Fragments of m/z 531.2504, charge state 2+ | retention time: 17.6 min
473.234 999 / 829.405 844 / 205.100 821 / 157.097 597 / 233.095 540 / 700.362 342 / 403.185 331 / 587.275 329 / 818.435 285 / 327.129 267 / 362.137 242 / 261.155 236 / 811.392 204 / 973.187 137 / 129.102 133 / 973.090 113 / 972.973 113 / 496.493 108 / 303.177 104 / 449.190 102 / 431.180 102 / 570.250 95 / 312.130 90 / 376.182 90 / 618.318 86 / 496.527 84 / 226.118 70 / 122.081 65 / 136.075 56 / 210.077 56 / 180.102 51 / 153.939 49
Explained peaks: 261.155 -> y2, 376.182 -> y3, 473.234 -> y4, 587.275 -> y5, 700.362 -> y6, 829.405 -> y7, 233.095 -> b2, 362.137 -> b3, 129.102 -> y1-H2O, 570.250 -> y5-NH3, 811.392 -> y7-H2O, 205.100 -> a2, 327.129 -> internal NPD
Putative peptide: TMEINPDNK
Confidence in the match: 99%
Calculated mass: 1060.4859 Da
Backbone bonds with an ion: 6 of 8
Source protein: Heat shock protein 90 (SS50377_11929, V6LTH4)
Order not fixed by the main ion series: T1-M2, N8-K9

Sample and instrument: The sample is from Spironucleus salmonicida. Conditions of this sample: extract: native anti-HA co-immunoprecipitation eluate. Proteolytic enzyme: trypsin. Data were collected on Orbitrap Fusion Lumos.